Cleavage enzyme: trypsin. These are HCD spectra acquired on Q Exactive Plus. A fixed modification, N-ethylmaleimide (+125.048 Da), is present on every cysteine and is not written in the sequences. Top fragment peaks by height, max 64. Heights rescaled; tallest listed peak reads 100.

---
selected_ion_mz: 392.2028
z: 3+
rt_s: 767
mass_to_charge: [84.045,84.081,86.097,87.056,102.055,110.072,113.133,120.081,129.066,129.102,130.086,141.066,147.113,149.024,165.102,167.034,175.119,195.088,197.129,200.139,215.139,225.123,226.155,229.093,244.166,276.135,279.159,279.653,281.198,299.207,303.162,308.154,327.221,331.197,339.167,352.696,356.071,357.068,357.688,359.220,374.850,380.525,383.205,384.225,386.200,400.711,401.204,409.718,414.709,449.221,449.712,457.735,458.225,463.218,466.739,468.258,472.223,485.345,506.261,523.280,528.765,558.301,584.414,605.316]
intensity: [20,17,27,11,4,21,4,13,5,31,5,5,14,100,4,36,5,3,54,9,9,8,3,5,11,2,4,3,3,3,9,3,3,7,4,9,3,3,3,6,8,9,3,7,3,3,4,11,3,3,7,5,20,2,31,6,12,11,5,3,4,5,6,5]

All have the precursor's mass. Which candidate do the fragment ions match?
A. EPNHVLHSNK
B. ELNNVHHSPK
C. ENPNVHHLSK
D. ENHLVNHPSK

B
Counting the matched b and y ions gives 3 for A, 10 for B, 2 for C and 4 for D.

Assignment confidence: confident, 99%
Interpreted peaks: imm E-H2O 84.045 | imm K-NH3 84.081 | imm L/I 86.097 | imm N 87.056 | a1+ 102.055 | imm H 110.072 | y1-H2O+ 129.102 | y1-NH3+ 130.086 | y1+ 147.113 | a2+ 215.139 | b2-H2O+ 225.123 | y2-H2O+ 226.155 | y2+ 244.166 | y5++ 303.162 | y3+ 331.197 | b3-H2O+ 339.167 | y6++ 352.696 | parent-H2O+++ 386.200 | y7-H2O++ 400.711 | y7-NH3++ 401.204 | y7++ 409.718 | y8-H2O++ 457.735 | y8-NH3++ 458.225 | y8++ 466.739 | y4+ 468.258 | y9++ 523.280 | y5+ 605.316